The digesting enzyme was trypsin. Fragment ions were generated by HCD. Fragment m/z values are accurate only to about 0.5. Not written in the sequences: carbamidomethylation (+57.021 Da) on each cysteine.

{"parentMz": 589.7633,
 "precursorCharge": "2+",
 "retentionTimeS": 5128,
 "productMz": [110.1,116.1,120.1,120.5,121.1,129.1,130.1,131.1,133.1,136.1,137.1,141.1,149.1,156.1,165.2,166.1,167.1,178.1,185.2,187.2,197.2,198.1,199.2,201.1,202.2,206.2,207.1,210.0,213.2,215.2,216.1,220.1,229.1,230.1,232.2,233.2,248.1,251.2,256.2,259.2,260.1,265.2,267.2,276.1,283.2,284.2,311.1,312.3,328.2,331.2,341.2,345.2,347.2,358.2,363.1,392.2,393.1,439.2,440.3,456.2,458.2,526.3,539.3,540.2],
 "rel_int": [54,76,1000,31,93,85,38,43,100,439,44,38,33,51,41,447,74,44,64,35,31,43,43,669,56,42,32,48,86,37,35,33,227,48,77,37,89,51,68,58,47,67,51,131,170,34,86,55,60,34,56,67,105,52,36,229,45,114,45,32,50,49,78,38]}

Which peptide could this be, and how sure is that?
DIYFQSCVF
Estimated probability: 0.90
Lower-ranked matches: DLYFQSCVF (prob. 0.05)
Mass alone cannot separate the I and L versions.

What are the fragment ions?
166.1 is y1, 265.2 is y2, 229.1 is b2, 392.2 is b3, 539.3 is b4, 201.1 is a2, 120.1 is imm. F, 136.1 is imm. Y, 393.1 is b3 isotope

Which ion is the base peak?
What appears at m/z 120.1 is imm. F, namely the immonium ion of phenylalanine.